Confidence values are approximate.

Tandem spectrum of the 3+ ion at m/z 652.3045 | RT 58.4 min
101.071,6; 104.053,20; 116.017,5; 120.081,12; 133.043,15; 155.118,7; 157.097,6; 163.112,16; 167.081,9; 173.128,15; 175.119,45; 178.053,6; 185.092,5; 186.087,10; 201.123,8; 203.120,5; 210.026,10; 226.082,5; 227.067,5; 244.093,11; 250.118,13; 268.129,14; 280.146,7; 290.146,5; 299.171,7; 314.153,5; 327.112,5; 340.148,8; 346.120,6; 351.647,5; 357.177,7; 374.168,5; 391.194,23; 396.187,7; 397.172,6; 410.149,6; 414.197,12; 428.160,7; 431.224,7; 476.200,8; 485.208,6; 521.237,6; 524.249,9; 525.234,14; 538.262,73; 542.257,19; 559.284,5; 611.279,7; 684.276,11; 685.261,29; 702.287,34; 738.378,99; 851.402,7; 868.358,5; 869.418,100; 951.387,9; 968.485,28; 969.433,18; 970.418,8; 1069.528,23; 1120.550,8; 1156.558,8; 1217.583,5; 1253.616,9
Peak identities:
m/z 869.418: y_7
m/z 738.378: y_6
m/z 538.262: y_4
m/z 175.119: y_1
m/z 702.287: b_6
m/z 685.261: b_6-NH3
m/z 968.485: y_8
m/z 1069.528: y_9
m/z 391.194: y_3
m/z 104.053: imm(M)
m/z 542.257: b_5
m/z 173.128: int. TV-CO
m/z 133.043: imm(C(cam))
m/z 525.234: b_5-NH3
m/z 120.081: imm(F)
m/z 414.197: b_4
m/z 684.276: b_6-H2O
m/z 244.093: b_2
m/z 186.087: int. GQ
m/z 524.249: b_5-H2O
m/z 167.081: int. PS-H2O
m/z 1253.616: y_11
m/z 340.148: b_3-NH3
m/z 1156.558: y_10
m/z 201.123: int. TV
m/z 851.402: y_7-H2O
m/z 357.177: b_3
m/z 299.171: int. LGQ
m/z 396.187: b_4-H2O
m/z 397.172: b_4-NH3
m/z 521.237: y_4-NH3
m/z 346.120: int. GQC[Carbamidomethyl]
m/z 101.071: a_1
m/z 157.097: int. PS-CO
m/z 290.146: y_2
m/z 374.168: y_3-NH3
m/z 868.358: b_8-H2O
m/z 227.067: b_2-NH3
m/z 226.082: b_2-H2O
m/z 185.092: int. PS
Best match: QDLGQC[Carbamidomethyl]PSTVMSLFTDR
Probability: 99%
Not ruled out: nothing close
PTMs: carbamidomethylation on C6
Theoretical neutral mass: 1953.8924 Da
Intensity explained: 79%
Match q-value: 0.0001
Observed mass: 1953.892 Da
Residues whose order the peaks leave open: Q1-D2, S12-L13

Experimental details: The peptides come from proteins digested with trypsin. The instrument was Q Exactive, and the fragmentation method was HCD.